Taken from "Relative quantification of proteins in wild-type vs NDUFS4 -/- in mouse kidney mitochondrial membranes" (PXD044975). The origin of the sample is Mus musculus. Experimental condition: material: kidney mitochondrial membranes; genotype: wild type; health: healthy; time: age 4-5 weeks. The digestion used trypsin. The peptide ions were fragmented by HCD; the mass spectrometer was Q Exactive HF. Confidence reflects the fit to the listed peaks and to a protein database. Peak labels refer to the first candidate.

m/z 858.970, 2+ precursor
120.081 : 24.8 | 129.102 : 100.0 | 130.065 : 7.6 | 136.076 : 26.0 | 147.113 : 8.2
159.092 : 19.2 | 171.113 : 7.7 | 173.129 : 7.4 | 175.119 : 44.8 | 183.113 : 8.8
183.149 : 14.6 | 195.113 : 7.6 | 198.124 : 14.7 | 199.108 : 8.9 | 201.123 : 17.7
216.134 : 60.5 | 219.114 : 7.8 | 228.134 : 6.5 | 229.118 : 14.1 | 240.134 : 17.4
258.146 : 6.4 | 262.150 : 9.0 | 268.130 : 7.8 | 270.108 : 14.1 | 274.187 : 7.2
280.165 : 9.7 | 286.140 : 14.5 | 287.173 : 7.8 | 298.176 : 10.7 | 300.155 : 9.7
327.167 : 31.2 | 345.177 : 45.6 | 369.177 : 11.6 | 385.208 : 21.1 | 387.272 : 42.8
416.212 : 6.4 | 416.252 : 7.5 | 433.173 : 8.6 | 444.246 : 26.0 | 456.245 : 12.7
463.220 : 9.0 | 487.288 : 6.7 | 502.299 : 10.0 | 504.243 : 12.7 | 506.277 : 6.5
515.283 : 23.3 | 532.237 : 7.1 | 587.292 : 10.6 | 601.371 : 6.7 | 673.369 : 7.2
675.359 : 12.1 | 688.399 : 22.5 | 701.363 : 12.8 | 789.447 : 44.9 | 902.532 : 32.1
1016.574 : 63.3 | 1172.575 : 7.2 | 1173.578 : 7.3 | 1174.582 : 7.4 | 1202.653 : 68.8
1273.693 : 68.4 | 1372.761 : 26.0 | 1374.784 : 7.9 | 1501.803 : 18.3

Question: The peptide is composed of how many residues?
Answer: Residues: 15.

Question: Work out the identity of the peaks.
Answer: y1 at 175.12 | y2 at 274.19 | y3 at 387.27 | y4 at 502.30 | y5 at 601.37 | y6 at 688.40 | y7 at 789.45 | y8 at 902.53 | y9 at 1016.57 | y10 at 1202.65 | y11 at 1273.69 | y12 at 1372.76 | y13 at 1501.80 | b2 at 216.13 | b3 at 345.18 | b4 at 444.25 | b5 at 515.28 | b6 at 701.36 | b2-H2O at 198.12 | b2-NH3 at 199.11 | b3-H2O at 327.17 | a4 at 416.25 | a5 at 487.29 | a6 at 673.37 | internal-VA at 171.11 | internal-EV-CO at 201.12 | internal-NL at 228.13 | internal-EV at 229.12 | internal-KE-H2O at 240.13 | internal-KE at 258.15 | internal-EVA at 300.16 | internal-NLTS at 416.21 | immonium W at 159.09

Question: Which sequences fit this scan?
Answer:
1. SKEVAWNLTSVDLVR	very strong

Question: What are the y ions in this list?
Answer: y1, y2, y3, y4, y5, y6, y7, y8, y9, y10, y11, y12 and y13.

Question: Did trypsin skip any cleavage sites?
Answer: Missed sites: 1, after K2.